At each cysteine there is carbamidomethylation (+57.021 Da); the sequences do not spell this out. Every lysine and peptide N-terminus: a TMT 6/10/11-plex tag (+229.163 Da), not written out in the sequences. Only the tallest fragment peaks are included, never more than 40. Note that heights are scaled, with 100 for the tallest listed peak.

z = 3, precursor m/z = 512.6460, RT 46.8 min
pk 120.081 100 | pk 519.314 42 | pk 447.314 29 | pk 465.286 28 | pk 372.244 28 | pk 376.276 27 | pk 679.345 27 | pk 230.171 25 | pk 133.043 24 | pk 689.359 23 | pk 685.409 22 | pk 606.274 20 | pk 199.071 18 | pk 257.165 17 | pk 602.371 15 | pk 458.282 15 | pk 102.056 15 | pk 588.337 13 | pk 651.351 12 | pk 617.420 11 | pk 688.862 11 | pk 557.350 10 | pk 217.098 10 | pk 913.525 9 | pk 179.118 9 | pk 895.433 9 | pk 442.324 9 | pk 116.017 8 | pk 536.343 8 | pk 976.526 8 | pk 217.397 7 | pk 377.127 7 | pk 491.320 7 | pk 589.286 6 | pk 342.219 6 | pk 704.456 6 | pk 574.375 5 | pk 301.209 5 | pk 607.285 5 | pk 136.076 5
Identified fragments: y1 376.276, y2 447.314, y4 617.420, y5 704.456, b2 458.282, b3 557.350, b4 685.409, b7 976.526, y9-H2O++ 588.337, Imm-F 120.081, whole tag 230.171
Candidate: LDVQFSGLAK
Match confidence: 0.99
Molecular formula: C65[13C]8H120N14[15N]2O19
Calculated mass: 1534.9125 Da
Precursor error: +2.4 ppm
Share of listed intensity explained: 40%
Bonds covered: 8 of 9
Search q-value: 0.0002
Measured neutral mass: 1534.916 Da
Stretches of unproven order: L1-D2

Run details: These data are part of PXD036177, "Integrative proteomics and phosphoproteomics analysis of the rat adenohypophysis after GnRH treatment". Organism of origin: Rattus norvegicus. Proteins were subjected to digestion with trypsin. Run on Q Exactive HF, fragmented with HCD.